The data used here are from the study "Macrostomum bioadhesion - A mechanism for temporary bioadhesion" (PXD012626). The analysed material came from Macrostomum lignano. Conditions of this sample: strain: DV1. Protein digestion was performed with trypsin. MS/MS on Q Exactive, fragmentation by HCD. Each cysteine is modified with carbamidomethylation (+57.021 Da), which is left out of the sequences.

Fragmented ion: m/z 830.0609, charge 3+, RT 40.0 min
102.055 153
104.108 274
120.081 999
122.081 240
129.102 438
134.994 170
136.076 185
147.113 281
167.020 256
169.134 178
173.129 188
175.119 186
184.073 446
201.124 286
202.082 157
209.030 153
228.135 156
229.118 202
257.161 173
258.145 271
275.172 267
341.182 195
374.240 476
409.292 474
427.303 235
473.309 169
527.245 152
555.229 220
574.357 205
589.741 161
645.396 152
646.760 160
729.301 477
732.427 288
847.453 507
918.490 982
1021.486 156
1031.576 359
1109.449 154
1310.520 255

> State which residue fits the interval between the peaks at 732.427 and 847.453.
The interval measures 115.026 and matches aspartate (D), residue mass 115.027.

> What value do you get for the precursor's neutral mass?
Evaluating 3 × (m/z − 1.00728) gives 2487.161 Da.

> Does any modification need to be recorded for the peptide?
None.

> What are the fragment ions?
147.113 y1; 275.172 y2; 374.240 y3; 473.309 y4; 574.357 y5; 645.396 y6; 732.427 y7; 847.453 y8; 918.490 y9; 1031.576 y10; 1109.449 b11; 555.229 b11++; 1310.520 b13; 729.301 b14++; 129.102 y1-H2O; 257.161 y2-H2O; 258.145 y2-NH3; 589.741 b12-H2O++; 646.760 b13-H2O++; 173.129 internal TV-CO; 184.073 internal SN-H2O; 201.124 internal TV; 202.082 internal SN; 228.135 internal VQ; 341.182 internal GPVS; 102.055 imm. E; 120.081 imm. F

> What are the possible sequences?
DGPVSHGDTNESNFLADSATVVQK - near certain